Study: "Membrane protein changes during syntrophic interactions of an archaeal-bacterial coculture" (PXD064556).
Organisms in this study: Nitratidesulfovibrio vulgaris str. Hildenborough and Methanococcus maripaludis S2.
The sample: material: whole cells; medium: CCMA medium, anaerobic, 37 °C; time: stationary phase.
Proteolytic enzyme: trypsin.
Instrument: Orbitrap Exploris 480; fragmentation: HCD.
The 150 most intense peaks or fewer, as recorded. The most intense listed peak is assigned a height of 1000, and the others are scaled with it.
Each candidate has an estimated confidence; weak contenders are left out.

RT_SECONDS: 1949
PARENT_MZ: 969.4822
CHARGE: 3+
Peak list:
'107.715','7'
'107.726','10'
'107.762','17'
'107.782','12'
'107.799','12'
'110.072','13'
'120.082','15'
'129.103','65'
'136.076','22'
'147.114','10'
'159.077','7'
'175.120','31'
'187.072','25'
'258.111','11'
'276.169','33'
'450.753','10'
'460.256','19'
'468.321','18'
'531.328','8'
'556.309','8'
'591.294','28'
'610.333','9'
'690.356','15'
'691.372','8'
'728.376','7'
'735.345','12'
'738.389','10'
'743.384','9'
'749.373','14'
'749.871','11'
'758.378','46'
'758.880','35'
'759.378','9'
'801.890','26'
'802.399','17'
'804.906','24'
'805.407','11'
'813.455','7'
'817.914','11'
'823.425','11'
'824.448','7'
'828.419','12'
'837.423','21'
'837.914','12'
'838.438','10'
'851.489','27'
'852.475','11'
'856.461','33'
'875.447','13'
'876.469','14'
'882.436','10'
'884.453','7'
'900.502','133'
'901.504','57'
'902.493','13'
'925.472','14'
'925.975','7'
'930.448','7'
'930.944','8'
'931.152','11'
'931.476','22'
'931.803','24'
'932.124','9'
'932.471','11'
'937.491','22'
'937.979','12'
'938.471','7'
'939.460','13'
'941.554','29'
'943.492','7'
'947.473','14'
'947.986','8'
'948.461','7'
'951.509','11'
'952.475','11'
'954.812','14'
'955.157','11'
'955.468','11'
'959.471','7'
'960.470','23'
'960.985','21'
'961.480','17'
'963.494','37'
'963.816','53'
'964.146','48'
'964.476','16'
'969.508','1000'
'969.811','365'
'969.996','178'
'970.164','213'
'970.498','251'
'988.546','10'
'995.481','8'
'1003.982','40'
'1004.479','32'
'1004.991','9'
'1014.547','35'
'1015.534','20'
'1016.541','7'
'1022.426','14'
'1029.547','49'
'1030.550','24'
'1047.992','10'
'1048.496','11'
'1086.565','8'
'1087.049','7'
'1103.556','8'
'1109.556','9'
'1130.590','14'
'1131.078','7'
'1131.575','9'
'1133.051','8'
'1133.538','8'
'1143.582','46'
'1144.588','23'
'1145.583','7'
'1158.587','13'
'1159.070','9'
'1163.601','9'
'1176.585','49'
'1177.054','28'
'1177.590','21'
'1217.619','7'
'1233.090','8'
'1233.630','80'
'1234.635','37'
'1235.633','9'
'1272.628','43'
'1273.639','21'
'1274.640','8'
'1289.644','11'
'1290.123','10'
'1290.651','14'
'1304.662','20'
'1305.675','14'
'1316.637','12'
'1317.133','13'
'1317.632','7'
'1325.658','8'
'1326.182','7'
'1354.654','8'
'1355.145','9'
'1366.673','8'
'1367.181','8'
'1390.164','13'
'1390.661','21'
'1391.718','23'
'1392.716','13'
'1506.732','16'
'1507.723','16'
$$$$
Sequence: DAAPVRQLYEEKDSAGFEPLVMGVER
Confidence: high, 90%
Modified residues: none
Elemental formula: C127H200N34O42S
Calculated monoisotopic mass: 2905.4280 Da
Explained intensity: 31%
Bond coverage: 18 of 25
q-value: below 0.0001
Assignments:
ion	m/z
F immonium	120.082
Y immonium	136.076
a2	159.077
y1	175.120
b2	187.072
b3	258.111
y8^2	450.753
y4	460.256
y5	591.294
b6	610.333
y6	690.356
b7	738.389
b13-H2O^2	749.373
b13-H2O^2 M+1	749.871
b13^2	758.378
b13^2 M+1	758.880
b13^2 M+2	759.378
b14^2	801.890
y15^2	817.914
b15-H2O^2	828.419
b15^2	837.423
b8	851.489
y16^2	882.436
y8	900.502
y8 M+1	901.504
b17-H2O^2	930.448
b17-H2O^2 M+1	930.944
b17^2	939.460
p-H2O^3	963.494
p-NH3^3	963.816
p-NH3^3 M+1	964.146
p-NH3^3 M+2	964.476
b18-NH3^2	995.481
b18^2	1003.982
b18^2 M+1	1004.479
b9	1014.547
y9	1029.547
y9 M+1	1030.550
b10	1143.582
b10 M+1	1144.588
b10 M+2	1145.583
b21^2	1158.587
y11	1233.630
y11 M+1	1234.635
y11 M+2	1235.633
b11	1272.628
b11 M+1	1273.639
b11 M+2	1274.640
y12	1304.662
y12 M+1	1305.675
y23-NH3^2	1316.637
y23-NH3^2 M+1	1317.133
y23-NH3^2 M+2	1317.632
b25^2	1366.673
b25^2 M+1	1367.181
y13	1391.718
y13 M+1	1392.716
y14	1506.732
y14 M+1	1507.723
Probable second peptide in the scan: KAENISGLPLREIYWDGDDAAMADTR [z=3] - y2 276.169, b5 556.309, y7 735.345, b8 813.455, y10 1022.426